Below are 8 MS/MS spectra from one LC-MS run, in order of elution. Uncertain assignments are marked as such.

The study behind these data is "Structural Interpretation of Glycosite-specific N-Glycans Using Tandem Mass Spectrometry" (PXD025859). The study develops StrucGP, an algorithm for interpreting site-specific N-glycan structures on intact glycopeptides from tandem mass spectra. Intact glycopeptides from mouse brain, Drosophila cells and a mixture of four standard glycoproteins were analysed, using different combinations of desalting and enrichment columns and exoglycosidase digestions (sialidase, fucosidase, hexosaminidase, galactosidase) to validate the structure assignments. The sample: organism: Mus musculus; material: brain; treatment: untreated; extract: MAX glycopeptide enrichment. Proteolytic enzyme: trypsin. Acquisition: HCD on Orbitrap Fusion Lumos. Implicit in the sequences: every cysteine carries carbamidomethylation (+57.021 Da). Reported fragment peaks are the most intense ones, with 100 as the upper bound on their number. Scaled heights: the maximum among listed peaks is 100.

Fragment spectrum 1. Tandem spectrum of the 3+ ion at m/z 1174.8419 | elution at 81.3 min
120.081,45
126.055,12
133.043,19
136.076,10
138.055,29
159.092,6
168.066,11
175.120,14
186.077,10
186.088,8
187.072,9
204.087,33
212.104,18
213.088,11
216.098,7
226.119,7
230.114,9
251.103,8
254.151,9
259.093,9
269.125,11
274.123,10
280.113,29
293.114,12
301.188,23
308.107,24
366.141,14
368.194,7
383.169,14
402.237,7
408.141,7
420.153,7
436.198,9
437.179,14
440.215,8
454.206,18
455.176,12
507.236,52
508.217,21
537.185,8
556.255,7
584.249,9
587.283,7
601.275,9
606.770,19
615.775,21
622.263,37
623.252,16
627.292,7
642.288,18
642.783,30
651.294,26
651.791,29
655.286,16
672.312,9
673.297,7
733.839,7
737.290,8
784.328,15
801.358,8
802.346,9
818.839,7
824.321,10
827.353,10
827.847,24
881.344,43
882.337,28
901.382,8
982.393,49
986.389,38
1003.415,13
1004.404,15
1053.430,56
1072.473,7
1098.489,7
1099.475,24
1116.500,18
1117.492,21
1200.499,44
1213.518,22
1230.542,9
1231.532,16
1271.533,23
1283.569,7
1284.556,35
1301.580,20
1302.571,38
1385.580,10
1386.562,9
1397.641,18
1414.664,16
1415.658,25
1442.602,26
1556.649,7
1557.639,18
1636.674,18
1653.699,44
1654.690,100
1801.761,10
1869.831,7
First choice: QTFTGHESDINAICFFPN[Deamidated]GNAFATGSDDATCR
How sure: high
Alternatives: none in contention
Molecular formula: C149H216N42O54S2 | Observed mass: 3521.504 Da
Annotated peaks: 1654.690 [y16] | 1053.430 [y10] | 507.236 [y4] | 982.393 [y9] | 120.081 [imm F] | 1200.499 [y11] | 881.344 [y8] | 986.389 [b9-NH3] | 622.263 [y5] | 1284.556 [b12-NH3] | 642.783 [b12-NH3(2+)] | 280.113 [internal CF-CO] | 651.791 [b12(2+) M+1] | 1442.602 [y14] | 651.294 [b12(2+)] | 1415.658 [b13 M+1] | 827.847 [y16(2+)] | 308.107 [internal CF] | 1099.475 [b10-NH3] | 1271.533 [y12] | 1213.518 [b11-NH3] | 1117.492 [b20-H2O(2+)] | 615.775 [b11(2+)] | 1301.580 [b12] | 133.043 [imm C(cam)] | 606.770 [b11-H2O(2+)] | 1397.641 [b13-NH3] | 1636.674 [y16-H2O] | 642.288 [b12-H2O(2+)] | 212.104 [b2-H2O] | 1557.639 [y15] | 1116.500 [b10] | 1414.664 [b13] | 655.286 [b6-NH3] | 784.328 [b7-NH3] | 175.120 [y1] | 1003.415 [b9] | 455.176 [internal CFF] | 213.088 [b2-NH3] | 1801.761 [y17] | 1385.580 [y13] | 824.321 [y7] | 274.123 [internal IC] | 436.198 [y3] | 1230.542 [b11] | 187.072 [internal DA] | 230.114 [b2] | 672.312 [b6] | 801.358 [b7] | 186.088 [internal NA] | 737.290 [y6] | 901.382 [y17(2+)] | 1098.489 [b10-H2O] | 1283.569 [b12-H2O] | 818.839 [y16-H2O(2+)]

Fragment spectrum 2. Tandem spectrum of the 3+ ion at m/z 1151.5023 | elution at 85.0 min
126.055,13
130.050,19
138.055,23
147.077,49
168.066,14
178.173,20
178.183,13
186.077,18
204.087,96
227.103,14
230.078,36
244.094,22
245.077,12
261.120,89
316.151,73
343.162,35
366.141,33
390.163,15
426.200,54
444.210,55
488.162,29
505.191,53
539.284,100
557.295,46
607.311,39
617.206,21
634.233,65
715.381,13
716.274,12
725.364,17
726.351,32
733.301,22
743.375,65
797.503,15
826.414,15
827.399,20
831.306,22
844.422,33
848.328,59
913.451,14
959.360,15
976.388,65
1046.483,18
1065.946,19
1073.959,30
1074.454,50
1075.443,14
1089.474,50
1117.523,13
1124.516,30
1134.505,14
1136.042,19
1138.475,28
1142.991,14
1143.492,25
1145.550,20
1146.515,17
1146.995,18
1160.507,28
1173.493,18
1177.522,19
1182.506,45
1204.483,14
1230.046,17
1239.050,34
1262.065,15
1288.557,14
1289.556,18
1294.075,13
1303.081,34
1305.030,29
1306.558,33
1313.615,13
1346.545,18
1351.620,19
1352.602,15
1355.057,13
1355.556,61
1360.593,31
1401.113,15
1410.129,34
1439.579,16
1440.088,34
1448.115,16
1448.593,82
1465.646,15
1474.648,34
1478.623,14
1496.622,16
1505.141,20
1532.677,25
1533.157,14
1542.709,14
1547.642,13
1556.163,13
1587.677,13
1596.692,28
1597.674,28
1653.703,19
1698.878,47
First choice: DNLTLWTSDMQ[Deamidated]GDGEEQNKEALQDVEDENQ
How sure: low
Alternatives: DNLTLWTSDMQGDGEEQN[Deamidated]KEALQDVEDENQ, low; DNLTLWTSDMQGDGEEQ[Deamidated]NKEALQDVEDENQ, very low
Observed mass: 3451.485 Da
Annotated peaks for the first candidate: 539.284 [b5-H2O] | 261.120 [y2] | 1448.593 [y25(2+)] | 634.233 [y5] | 976.388 [y8] | 743.375 [b6] | 1355.556 [y24(2+)] | 848.328 [y7] | 444.210 [b4] | 426.200 [b4-H2O] | 505.191 [y4] | 1074.454 [y19(2+) M+1] | 1089.474 [y9] | 147.077 [y1] | 557.295 [b5] | 1182.506 [b21(2+)] | 230.078 [b2] | 343.162 [b3] | 1440.088 [y25-NH3(2+)] | 1474.648 [b26(2+)] | 1303.081 [b23(2+)] | 1410.129 [b25(2+)] | 1239.050 [b22(2+)] | 844.422 [b7] | 1306.558 [b11] | 726.351 [b6-NH3] | 1360.593 [b24(2+)] | 1073.959 [y19(2+)] | 488.162 [y4-NH3] | 1305.030 [y23(2+)] | 1160.507 [y10] | 1596.692 [b28(2+)] | 1138.475 [y20(2+)] | 1143.492 [y10-NH3] | 831.306 [y7-NH3] | 733.301 [y6] | 244.094 [y2-NH3] | 617.206 [y5-NH3] | 1505.141 [y26(2+)] | 827.399 [b7-NH3] | 1177.522 [b10] | 130.050 [y1-NH3] | 1653.703 [b29(2+)] | 1289.556 [y11] | 1146.995 [b20(2+)] | 1173.493 [b21-H2O(2+)] | 1046.483 [b9] | 725.364 [b6-H2O] | 1230.046 [b22-H2O(2+)] | 1496.622 [y26-NH3(2+)] | 1439.579 [y25-H2O(2+)] | 390.163 [y3] | 1401.113 [b25-H2O(2+)] | 1465.646 [b26-H2O(2+)] | 826.414 [b7-H2O] | 959.360 [y8-NH3] | 1478.623 [b13] | 1288.557 [b11-H2O] | 913.451 [b8-H2O] | 1294.075 [b23-H2O(2+)] | 1587.677 [b28-H2O(2+)] | 715.381 [a6] | 245.077 [internal ED] | 716.274 [y6-NH3]

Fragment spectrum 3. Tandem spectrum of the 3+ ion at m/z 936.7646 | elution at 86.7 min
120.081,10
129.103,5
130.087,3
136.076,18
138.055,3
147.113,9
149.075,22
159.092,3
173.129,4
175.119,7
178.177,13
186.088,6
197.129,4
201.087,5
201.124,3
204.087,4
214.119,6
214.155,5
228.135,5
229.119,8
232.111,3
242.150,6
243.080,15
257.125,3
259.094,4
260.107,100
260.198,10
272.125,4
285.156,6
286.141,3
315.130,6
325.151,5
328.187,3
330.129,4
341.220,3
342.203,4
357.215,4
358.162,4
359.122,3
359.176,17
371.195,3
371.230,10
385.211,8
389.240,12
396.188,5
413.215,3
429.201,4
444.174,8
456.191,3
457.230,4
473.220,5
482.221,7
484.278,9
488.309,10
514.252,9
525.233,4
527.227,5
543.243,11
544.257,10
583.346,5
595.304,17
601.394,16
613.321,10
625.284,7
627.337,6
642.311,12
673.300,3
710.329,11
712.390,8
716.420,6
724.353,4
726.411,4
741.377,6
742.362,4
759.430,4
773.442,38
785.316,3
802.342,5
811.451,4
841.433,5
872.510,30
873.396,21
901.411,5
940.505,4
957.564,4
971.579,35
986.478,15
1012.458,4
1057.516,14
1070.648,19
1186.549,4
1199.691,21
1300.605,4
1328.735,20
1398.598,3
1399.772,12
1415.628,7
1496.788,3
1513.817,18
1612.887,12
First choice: QLVENTDETYSIDNEALYDICFR
How sure: very high
Alternatives: none in contention
Molecular formula: C121H182N30O45S | Observed mass: 2807.272 Da | Termini: one end was not made by the enzyme
Annotated peaks: 873.396 [y6] | 136.076 [imm Y] | 595.304 [y4] | 986.478 [y7] | 1057.516 [y8] | 710.329 [y5] | 120.081 [imm F] | 482.221 [y3] | 175.119 [y1] | 1415.628 [y11] | 242.150 [b2] | 214.155 [a2] | 1300.605 [y10] | 1012.458 [b9-H2O] | 1186.549 [y9] | 341.220 [b3] | 1398.598 [y11-NH3]

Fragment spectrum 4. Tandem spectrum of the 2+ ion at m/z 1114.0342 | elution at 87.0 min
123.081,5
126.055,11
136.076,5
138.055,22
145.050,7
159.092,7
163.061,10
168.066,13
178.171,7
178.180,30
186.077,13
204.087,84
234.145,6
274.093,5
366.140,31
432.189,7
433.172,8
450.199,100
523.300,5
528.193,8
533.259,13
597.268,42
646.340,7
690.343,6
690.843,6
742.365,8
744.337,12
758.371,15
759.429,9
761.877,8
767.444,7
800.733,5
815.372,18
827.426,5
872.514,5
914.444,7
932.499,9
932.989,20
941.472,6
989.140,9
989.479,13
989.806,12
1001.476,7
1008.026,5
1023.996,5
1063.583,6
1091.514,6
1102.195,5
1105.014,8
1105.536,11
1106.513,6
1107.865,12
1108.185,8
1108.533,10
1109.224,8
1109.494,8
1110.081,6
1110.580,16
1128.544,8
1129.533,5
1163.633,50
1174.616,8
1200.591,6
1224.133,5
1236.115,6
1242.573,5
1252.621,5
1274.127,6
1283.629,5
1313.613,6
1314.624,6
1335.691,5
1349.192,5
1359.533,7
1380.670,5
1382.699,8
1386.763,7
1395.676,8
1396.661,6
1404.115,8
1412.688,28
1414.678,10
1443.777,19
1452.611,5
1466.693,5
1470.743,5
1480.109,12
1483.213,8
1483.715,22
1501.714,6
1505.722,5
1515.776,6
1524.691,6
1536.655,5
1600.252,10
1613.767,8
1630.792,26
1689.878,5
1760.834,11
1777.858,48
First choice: QTFIGHESDINAVAFFPNGY
How sure: high
Alternatives: none in contention
Molecular formula: C103H143N25O31 | Observed mass: 2226.054 Da | Termini: one end was not made by the enzyme
Annotated peaks: 450.199 [y4] | 1777.858 [b16] | 597.268 [y5] | 1412.688 [b13] | 1630.792 [b15] | 1483.715 [b14] | 815.372 [y7] | 744.337 [y6] | 1760.834 [b16-NH3] | 1414.678 [y13] | 433.172 [y4-NH3] | 1128.544 [b10] | 1613.767 [b15-NH3] | 742.365 [b14(2+)] | 1105.014 [parent-H2O(2+)] | 914.444 [y8] | 432.189 [y4-H2O] | 1314.624 [b12 M+1] | 1396.661 [y13-H2O] | 1313.613 [b12] | 1466.693 [b14-NH3] | 136.076 [imm Y] | 1242.573 [b11]

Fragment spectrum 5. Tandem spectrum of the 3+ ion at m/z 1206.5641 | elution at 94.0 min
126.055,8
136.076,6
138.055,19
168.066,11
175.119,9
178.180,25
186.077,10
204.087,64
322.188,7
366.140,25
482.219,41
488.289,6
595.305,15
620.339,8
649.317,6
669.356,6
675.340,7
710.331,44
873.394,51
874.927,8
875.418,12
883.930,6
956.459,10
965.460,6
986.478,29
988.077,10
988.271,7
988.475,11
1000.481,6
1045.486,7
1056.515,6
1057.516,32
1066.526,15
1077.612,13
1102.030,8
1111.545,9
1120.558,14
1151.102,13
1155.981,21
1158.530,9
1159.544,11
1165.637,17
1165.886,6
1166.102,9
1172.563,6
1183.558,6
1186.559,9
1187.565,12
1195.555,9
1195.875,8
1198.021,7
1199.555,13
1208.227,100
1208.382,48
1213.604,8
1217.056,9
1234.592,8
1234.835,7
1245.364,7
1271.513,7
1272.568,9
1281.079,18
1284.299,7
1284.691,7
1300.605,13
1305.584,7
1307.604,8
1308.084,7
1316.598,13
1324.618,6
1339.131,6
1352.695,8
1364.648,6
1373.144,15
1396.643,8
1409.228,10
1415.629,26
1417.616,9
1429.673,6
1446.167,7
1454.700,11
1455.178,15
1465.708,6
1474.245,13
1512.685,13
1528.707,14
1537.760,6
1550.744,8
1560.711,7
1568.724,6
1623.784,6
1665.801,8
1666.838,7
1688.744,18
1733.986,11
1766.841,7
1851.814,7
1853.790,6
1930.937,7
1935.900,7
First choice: NATLSIHQLVENTDETYCIDNEALYDICFR
How sure: very high
Alternatives: none in contention
Molecular formula: C155H237N41O55S2 | Observed mass: 3616.670 Da | Termini: one end was not made by the enzyme
Annotated peaks: 873.394 [y6] | 710.331 [y5] | 482.219 [y3] | 1057.516 [y8] | 986.478 [y7] | 1415.629 [y11] | 1281.079 [b22(2+)] | 1688.744 [y13] | 1373.144 [b24(2+)] | 595.305 [y4] | 1528.707 [y12] | 1077.612 [b10] | 1316.598 [b23(2+)] | 1300.605 [y10] | 1187.565 [y9 M+1] | 875.418 [b16-NH3(2+)] | 1159.544 [b20(2+)] | 956.459 [b17-H2O(2+)] | 175.119 [y1] | 1186.559 [y9] | 1272.568 [b22-NH3(2+)] | 1102.030 [b19(2+)] | 1665.801 [b15] | 1307.604 [b23-H2O(2+)] | 874.927 [b16-H2O(2+)] | 1851.814 [y14] | 322.188 [y2] | 1766.841 [b16] | 1045.486 [b18(2+)] | 1446.167 [b25-NH3(2+)] | 1308.084 [b23-NH3(2+)] | 883.930 [b16(2+)] | 1364.648 [b24-NH3(2+)] | 1568.724 [b27(2+)] | 965.460 [b17(2+)] | 136.076 [imm Y]

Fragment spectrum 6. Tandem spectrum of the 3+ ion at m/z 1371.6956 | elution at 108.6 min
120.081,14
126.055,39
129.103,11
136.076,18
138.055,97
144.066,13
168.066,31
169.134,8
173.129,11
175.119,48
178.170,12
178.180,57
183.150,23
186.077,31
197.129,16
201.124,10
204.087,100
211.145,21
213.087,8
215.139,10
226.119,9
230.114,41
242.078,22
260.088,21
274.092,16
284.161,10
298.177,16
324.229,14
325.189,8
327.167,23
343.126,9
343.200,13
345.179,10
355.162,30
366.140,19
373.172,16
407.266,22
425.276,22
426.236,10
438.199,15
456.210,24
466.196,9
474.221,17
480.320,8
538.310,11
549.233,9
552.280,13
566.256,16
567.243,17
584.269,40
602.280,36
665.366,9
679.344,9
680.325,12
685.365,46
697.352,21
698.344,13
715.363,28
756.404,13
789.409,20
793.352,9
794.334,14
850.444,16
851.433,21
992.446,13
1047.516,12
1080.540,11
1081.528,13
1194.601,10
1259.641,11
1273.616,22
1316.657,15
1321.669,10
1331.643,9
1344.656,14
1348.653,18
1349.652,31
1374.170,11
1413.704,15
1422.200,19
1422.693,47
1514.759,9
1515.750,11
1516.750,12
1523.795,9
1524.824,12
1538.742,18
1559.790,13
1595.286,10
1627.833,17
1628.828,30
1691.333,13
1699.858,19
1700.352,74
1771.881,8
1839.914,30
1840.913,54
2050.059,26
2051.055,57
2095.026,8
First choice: N[Deamidated]GSITQIPILTMPNDDITHPIPDLTGYITEGQ[Deamidated]IYVDR
How sure: very high
Alternatives: none in contention
Molecular formula: C182H286N44O62S | Observed mass: 4112.065 Da
Annotated peaks: 1700.352 [y30(2+) M+1] | 2051.055 [y18] | 1840.913 [y16] | 175.119 [y1] | 1422.693 [y25(2+) M+1] | 584.269 [b6-H2O] | 602.280 [b6] | 1628.828 [y14] | 355.162 [b4-H2O] | 715.363 [b7] | 456.210 [b5-H2O] | 242.078 [b3-H2O] | 425.276 [internal PILT] | 260.088 [b3] | 851.433 [y7] | 697.352 [b7-H2O] | 1699.858 [y30(2+)] | 1422.200 [y25(2+)] | 136.076 [imm Y] | 474.221 [b5] | 373.172 [b4] | 1413.704 [y25-NH3(2+)] | 1316.657 [y23(2+)] | 324.229 [internal IPI] | 698.344 [b7-NH3] | 343.200 [internal ITQ] | 1081.528 [y9] | 552.280 [y4] | 1691.333 [y30-NH3(2+)] | 1516.750 [b28(2+)] | 1515.750 [y13] | 1080.540 [b20(2+)] | 345.179 [a4] | 1194.601 [y10] | 665.366 [y5] | 679.344 [y11(2+)] | 325.189 [internal ITQ-H2O]

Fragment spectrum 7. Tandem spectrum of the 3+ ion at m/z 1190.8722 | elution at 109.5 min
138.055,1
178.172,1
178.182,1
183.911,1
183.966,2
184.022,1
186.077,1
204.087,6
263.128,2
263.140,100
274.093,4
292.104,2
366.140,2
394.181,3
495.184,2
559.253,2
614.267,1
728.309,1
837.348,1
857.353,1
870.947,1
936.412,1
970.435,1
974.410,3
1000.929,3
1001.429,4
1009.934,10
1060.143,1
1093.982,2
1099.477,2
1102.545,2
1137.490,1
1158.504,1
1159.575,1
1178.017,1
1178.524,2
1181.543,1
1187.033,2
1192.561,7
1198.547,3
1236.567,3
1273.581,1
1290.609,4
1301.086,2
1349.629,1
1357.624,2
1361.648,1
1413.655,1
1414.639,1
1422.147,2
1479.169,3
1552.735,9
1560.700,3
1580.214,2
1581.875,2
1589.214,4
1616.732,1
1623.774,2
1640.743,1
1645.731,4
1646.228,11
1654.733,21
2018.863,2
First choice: GSDWLGDQDAIHYMTEQAPASVVELENYGMPF
How sure: high
Alternatives: none in contention
Molecular formula: C158H228N38O53S2 | Observed mass: 3569.595 Da | Termini: one end was not made by the enzyme
Annotated peaks: 263.140 [y2] | 1654.733 [b30(2+)] | 1646.228 [b30-NH3(2+)] | 1009.934 [b18(2+)] | 1552.735 [y14] | 1589.214 [b29(2+)] | 1645.731 [b30-H2O(2+)] | 1001.429 [b18-NH3(2+)] | 974.410 [b17(2+)] | 1000.929 [b18-H2O(2+)] | 394.181 [y3] | 1479.169 [b27(2+)] | 1236.567 [b23(2+)] | 1198.547 [y10] | 1560.700 [b28(2+)] | 1301.086 [b24(2+)] | 1357.624 [b25(2+)] | 2018.863 [b18] | 1422.147 [b26(2+)] | 1178.524 [b22-NH3(2+)] | 1187.033 [b22(2+)] | 1099.477 [y9] | 1093.982 [b20(2+)] | 559.253 [b5] | 1623.774 [y15] | 1580.214 [b29-H2O(2+)] | 728.309 [y6] | 837.348 [b15-NH3(2+)] | 970.435 [y8] | 614.267 [y5] | 857.353 [y7] | 1137.490 [b21(2+)] | 1178.017 [b22-H2O(2+)] | 1158.504 [b11]

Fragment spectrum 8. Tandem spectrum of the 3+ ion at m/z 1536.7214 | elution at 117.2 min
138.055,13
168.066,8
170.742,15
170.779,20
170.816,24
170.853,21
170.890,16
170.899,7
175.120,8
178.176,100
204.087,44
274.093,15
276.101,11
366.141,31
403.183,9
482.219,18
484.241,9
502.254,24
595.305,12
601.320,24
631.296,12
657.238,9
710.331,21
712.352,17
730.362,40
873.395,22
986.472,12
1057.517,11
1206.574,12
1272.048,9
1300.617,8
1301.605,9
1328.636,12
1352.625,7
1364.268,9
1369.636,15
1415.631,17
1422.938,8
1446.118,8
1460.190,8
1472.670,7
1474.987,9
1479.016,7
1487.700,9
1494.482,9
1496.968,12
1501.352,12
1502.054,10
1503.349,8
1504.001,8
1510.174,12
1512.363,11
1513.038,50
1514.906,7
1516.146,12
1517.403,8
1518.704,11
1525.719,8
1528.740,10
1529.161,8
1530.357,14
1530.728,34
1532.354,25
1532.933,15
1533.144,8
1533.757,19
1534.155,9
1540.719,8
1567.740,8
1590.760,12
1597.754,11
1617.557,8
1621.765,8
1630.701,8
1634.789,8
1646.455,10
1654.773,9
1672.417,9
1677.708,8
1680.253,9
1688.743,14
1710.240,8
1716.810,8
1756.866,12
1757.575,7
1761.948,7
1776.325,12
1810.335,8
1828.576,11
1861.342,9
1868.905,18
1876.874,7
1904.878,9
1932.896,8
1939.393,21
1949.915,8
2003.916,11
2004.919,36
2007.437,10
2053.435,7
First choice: VSDTVVEPYNATLSIHQLVENTDETYCIDNEALYDICFR as its M+1 isotope
How sure: high
Alternatives: none in contention
Molecular formula: C200H304N50O71S2 | Observed mass: 4607.142 Da (M+1 peak)
Annotated peaks: 730.362 [b7] | 502.254 [b5] | 601.320 [b6] | 873.395 [y6] | 1939.393 [y32(2+)] | 710.331 [y5] | 482.219 [y3] | 712.352 [b7-H2O] | 1415.631 [y11] | 1688.743 [y13] | 595.305 [y4] | 986.472 [y7] | 1057.517 [y8] | 2003.916 [y33(2+)] | 484.241 [b5-H2O] | 403.183 [b4] | 1460.190 [b26(2+)] | 1716.810 [y28(2+)] | 175.120 [y1] | 2053.435 [y34(2+)]